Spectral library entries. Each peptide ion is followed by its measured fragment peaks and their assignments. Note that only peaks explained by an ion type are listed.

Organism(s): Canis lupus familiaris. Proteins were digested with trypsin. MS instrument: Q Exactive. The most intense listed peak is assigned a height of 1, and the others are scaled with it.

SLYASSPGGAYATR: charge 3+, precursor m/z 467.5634
101.071   0.06 int. GA-CO
127.087   0.06 int. PG-CO
129.066   0.04 int. GA
136.075   1.00 imm. Y
155.081   0.07 int. PG
158.092   0.10 y1-NH3
173.128   0.72 a2
175.118   0.46 y1
201.123   0.19 b2
207.112   0.27 int. YA-CO
212.102   0.05 int. PGG
235.106   0.15 int. YA
259.140   0.07 y2-NH3
276.166   0.07 y2
347.203   0.25 y3
364.185   0.07 b3
396.704   0.17 y8++
510.267   0.23 y4
581.300   0.04 y5
638.329   0.12 y6
695.345   0.33 y7
792.397   0.20 y8
966.454   0.08 y10
Estimated confidence: 99%

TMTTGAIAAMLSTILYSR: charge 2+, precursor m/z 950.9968
136.074   0.08 imm. Y
159.075   0.05 int. TG
175.117   0.14 y1
183.111   0.03 int. LS-H2O
197.127   0.04 int. TI-H2O
201.122   0.06 int. LS
205.099   0.15 a2
215.138   0.04 int. TI
230.112   0.09 int. TGA
233.093   0.13 b2
242.148   0.06 int. GAI
245.123   0.04 y2-NH3
262.150   0.06 y2
316.129   0.09 b3-H2O
331.159   0.09 int. TTGA
334.140   0.07 b3
387.203   0.05 int. IAAM
417.179   0.05 b4-H2O
425.210   0.10 y3
538.296   0.10 y4
545.235   0.16 b6-H2O
563.242   0.06 b6
839.462   0.27 y7
1083.575   0.33 y9
1154.616   0.55 y10
1225.653   1.00 y11
1338.724   0.32 y12
1409.782   0.09 y13
1410.774   0.12 y13 isotope
1466.793   0.19 y14
1467.794   0.22 y14 isotope
1567.847   0.10 y15
Estimated confidence: 99%

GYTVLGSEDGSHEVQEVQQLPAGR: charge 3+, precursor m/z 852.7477
193.097   0.41 a2
201.123   0.10 int. TV
221.091   0.21 b2
232.139   0.07 y2
267.108   0.06 int. HE
304.128   0.65 b3-H2O
322.139   0.45 b3
383.205   0.10 y4-NH3
400.228   1.00 y4
403.195   0.30 b4-H2O
421.208   0.10 b4
513.312   0.33 y5
516.282   0.07 b5-H2O
641.369   0.24 y6
745.884   0.08 y13++
769.426   0.40 y7
817.922   0.08 y15++
868.498   0.21 y8
875.426   0.07 y16++
939.949   0.07 y17++
997.544   0.23 y9
1002.974   0.06 y19-H2O++
1003.473   0.11 y19-H2O++ isotope
1011.971   0.37 y19++
1059.516   0.08 y20-H2O++
1068.514   0.34 y20++
1108.573   0.08 y10-NH3
1118.526   0.08 b21-H2O++
1125.596   0.40 y10
1224.667   0.25 y11
1353.696   0.23 y12
1490.767   0.11 y13
Estimated confidence: 99%